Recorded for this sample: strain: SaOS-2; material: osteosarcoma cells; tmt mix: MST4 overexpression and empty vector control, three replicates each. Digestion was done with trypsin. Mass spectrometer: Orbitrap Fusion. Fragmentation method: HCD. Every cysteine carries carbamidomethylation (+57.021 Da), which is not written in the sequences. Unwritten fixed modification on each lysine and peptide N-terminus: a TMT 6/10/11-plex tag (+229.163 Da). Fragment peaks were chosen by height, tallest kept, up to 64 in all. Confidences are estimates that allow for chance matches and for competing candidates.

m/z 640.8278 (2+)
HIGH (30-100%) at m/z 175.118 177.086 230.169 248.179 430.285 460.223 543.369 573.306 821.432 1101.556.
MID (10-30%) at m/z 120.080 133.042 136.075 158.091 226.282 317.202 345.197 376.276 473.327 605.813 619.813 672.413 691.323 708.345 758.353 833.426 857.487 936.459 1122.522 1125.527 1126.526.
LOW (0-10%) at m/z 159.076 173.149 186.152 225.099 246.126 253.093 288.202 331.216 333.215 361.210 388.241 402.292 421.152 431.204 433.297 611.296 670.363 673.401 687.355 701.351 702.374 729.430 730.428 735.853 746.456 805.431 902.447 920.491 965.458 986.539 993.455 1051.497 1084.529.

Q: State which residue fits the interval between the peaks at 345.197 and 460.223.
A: The observed gap, 115.026, agrees with the residue mass of aspartate (D), 115.027.

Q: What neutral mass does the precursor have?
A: From (m/z − 1.00728) × 2 we get 1279.641 Da.

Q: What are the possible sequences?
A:
#1 DDLPYCLR, confident, 99%

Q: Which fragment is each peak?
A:
  175.118 y1
  288.202 y2
  611.296 y4
  708.345 y5
  821.432 y6
  936.459 y7
  345.197 b1
  460.223 b2
  573.306 b3
  670.363 b4
  833.426 b5
  993.455 b6
  158.091 y1-NH3
  431.204 y3-NH3
  691.323 y5-NH3
  317.202 a1
  805.431 a5
  965.458 a6
  421.152 internal-PYC
  133.042 Imm-C(cam)
  136.075 Imm-Y
  230.169 intact tag

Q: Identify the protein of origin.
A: PAN2-PAN3 deadenylation complex subunit PAN3 (PAN3, Q58A45), residues 514 to 521.